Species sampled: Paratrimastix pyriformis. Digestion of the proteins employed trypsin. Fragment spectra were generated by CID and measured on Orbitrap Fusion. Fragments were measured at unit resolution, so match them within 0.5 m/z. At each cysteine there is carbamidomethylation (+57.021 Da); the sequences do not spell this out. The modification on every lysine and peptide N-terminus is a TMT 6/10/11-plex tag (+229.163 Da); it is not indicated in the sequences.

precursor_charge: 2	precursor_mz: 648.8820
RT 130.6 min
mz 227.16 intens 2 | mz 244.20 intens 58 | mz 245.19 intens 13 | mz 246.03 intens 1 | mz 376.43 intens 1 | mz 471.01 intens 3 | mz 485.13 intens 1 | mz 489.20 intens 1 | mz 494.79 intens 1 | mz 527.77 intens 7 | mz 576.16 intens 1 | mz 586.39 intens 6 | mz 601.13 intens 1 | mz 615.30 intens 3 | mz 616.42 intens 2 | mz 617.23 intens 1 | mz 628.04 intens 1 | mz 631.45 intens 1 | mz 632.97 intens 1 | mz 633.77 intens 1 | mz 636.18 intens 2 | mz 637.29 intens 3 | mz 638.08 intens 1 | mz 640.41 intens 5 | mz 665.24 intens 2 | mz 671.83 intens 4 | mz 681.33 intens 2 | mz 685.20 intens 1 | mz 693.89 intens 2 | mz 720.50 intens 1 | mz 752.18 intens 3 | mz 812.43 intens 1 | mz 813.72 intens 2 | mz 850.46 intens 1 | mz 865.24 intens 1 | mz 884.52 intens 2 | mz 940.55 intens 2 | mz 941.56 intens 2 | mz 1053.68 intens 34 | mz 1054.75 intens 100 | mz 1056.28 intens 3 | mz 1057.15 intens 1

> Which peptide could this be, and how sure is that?
#1 MAIAPVAGIPQ 99%

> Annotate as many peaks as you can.
227.16 [y2-17] | 244.20 [y2] | 1053.68 [b9]

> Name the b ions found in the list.
b9.

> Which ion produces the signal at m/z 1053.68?
The m/z 1053.68 peak is b9, meaning the first 9 residues (MAIAPVAGI), charge 1+.